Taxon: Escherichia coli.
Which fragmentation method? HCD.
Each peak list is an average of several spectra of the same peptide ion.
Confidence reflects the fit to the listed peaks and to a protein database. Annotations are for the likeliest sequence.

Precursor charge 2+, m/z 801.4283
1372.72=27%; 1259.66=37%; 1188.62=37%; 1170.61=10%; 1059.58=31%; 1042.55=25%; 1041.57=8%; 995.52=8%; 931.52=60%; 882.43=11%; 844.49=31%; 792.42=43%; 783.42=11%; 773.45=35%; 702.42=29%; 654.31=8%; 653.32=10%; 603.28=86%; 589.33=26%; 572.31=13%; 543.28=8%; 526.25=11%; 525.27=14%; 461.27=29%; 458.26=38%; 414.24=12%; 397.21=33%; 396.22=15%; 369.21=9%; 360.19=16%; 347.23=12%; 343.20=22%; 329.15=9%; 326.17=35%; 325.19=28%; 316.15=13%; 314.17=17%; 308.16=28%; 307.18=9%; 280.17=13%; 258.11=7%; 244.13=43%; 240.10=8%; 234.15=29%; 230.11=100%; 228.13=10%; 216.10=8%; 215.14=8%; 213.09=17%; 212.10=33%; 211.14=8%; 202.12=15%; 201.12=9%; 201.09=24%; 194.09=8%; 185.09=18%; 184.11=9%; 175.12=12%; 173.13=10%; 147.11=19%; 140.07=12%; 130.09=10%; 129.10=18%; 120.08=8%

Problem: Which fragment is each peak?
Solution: {"230.11": "b2", "931.52": "y9", "792.42": "prec-H2O++", "1259.66": "y12", "1188.62": "y11", "326.17": "b3-NH3", "773.45": "y7", "397.21": "b4-NH3", "212.10": "b2-H2O", "1059.58": "y10", "844.49": "y8", "234.15": "y2", "702.42": "y6", "461.27": "y4", "325.19": "b3-H2O", "589.33": "y5", "1042.55": "y10-NH3", "201.09": "int. AE", "343.20": "b3", "147.11": "y1", "129.10": "y1-H2O", "314.17": "int. LAE", "213.09": "b2-NH3", "396.22": "b4-H2O", "202.12": "a2", "525.27": "b5-H2O", "572.31": "y5-NH3", "414.24": "b4", "347.23": "y3", "526.25": "b5-NH3", "882.43": "b9-H2O", "130.09": "y1-NH3", "173.13": "int. LS-CO", "228.13": "int. NL", "1170.61": "y11-H2O", "653.32": "b6-H2O", "329.15": "int. AEQ", "201.12": "int. LS", "240.10": "int. EQ-H2O", "216.10": "int. QS", "215.14": "int. TL", "995.52": "b10-H2O", "543.28": "b5", "1041.57": "y10-H2O", "654.31": "b6-NH3", "258.11": "int. EQ"}

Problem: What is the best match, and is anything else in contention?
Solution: QTLAEQSAALQNLSK
Est. probability: 99%

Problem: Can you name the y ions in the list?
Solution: y1, y2, y3, y4, y5, y6, y7, y8, y9, y10, y11 and y12.